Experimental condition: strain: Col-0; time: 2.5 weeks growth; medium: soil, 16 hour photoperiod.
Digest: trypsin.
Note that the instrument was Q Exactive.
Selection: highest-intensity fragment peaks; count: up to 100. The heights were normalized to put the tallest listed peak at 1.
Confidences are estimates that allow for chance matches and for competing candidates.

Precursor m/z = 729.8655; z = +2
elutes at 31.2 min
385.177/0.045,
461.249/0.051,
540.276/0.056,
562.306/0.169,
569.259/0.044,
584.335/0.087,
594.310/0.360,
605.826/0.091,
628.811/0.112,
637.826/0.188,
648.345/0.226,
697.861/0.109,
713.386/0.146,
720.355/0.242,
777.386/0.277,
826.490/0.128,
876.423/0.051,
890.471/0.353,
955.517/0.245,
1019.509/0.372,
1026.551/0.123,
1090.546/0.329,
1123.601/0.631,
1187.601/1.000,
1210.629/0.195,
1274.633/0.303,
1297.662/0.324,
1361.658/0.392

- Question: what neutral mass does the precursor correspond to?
  The calculation (m/z − 1.00728) × 2 returns 1457.716 Da.

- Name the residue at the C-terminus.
  Lysine, written K.

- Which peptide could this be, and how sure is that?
  PSSPAELESLM(+15.99)GPK
Chance of being right: 0.90
Other contenders: PSSPAELESLMGP(+15.99)K (0.10)

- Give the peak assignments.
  {"562.306": "y11-CH4SO²⁺", "569.259": "b6", "594.310": "y11²⁺", "605.826": "y12-CH4SO²⁺", "628.811": "y12-H2O²⁺", "637.826": "y12²⁺", "648.345": "y6", "697.861": "parent-CH4SO²⁺", "713.386": "y7-CH4SO", "777.386": "y7", "890.471": "y8", "955.517": "y9-CH4SO", "1019.509": "y9", "1026.551": "y10-CH4SO", "1090.546": "y10", "1123.601": "y11-CH4SO", "1187.601": "y11", "1210.629": "y12-CH4SO", "1274.633": "y12", "1297.662": "y13-CH4SO", "1361.658": "y13"}